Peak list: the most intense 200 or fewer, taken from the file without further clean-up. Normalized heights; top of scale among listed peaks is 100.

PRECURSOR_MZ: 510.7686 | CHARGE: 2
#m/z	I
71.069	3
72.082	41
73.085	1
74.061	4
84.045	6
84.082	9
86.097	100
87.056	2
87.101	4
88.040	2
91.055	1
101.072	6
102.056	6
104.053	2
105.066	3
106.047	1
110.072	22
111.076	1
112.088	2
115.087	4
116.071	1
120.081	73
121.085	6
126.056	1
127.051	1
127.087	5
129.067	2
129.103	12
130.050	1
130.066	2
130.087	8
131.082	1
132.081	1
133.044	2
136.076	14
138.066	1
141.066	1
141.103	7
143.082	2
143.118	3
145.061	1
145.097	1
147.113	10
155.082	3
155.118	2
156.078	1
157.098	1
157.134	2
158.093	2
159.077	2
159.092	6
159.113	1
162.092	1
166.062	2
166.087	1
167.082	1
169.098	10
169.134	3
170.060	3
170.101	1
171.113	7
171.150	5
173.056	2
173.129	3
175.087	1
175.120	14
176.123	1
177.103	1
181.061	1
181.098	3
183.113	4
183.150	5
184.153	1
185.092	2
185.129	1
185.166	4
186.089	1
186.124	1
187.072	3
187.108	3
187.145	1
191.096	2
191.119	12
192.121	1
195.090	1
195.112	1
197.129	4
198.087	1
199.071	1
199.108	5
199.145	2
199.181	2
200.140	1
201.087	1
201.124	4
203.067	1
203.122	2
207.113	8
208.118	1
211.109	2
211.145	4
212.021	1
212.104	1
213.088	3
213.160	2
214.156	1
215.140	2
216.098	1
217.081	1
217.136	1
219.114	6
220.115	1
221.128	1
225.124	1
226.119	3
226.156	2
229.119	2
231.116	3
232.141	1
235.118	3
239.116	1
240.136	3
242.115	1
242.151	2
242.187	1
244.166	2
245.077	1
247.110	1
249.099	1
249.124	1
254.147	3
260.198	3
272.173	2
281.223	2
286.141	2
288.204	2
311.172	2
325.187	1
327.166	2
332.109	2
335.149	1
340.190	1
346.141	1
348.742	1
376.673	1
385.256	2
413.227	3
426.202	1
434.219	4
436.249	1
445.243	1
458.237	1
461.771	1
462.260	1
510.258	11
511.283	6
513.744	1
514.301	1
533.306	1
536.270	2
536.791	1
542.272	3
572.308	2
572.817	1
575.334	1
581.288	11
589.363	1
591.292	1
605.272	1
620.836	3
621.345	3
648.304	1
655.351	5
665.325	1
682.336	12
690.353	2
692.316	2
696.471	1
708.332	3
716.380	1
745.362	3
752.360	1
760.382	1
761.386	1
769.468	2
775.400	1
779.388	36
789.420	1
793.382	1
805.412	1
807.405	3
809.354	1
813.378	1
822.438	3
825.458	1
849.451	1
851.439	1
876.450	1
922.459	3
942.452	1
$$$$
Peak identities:
86.10 imm L/I
120.08 imm F
72.08 imm V
779.39 y6
175.12 y1
682.34 y5
581.29 y4
171.11 internal GL
101.07 a2
121.09 imm F isotope
199.11 internal PT
183.15 internal LP-CO
74.06 imm T
87.10 imm L/I isotope
434.22 y3
211.15 internal LP
143.12 internal GL-CO
181.10 internal PT-H2O
112.09 imm R-NH3
129.07 b2
158.09 y1-NH3
133.04 imm C(cam)
242.15 b3
73.09 imm V isotope
249.12 internal TF
335.15 y2
221.13 internal TF-CO
176.12 y1 isotope
184.15 internal LP-CO isotope
214.16 a3
445.24 internal PTFV
Proposed peptide: AGLPTFVC[+57.0215]R, confident
Mods: carbamidomethylation on C8; Molecular formula: C45H73N13O12S; Calculated mass: 1019.5222 Da; Bond coverage: 7 of 8; Precursor neutral mass: 1019.523 Da

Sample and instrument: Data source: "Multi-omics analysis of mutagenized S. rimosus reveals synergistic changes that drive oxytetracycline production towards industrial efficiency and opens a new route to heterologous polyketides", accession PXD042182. The sample was sourced from Streptomyces rimosus subsp. rimosus. Sample conditions: material: cells. The protease here was trypsin. Data were collected on Q Exactive HF. Fragments with a clear isotope pattern were recalculated as singly charged ions.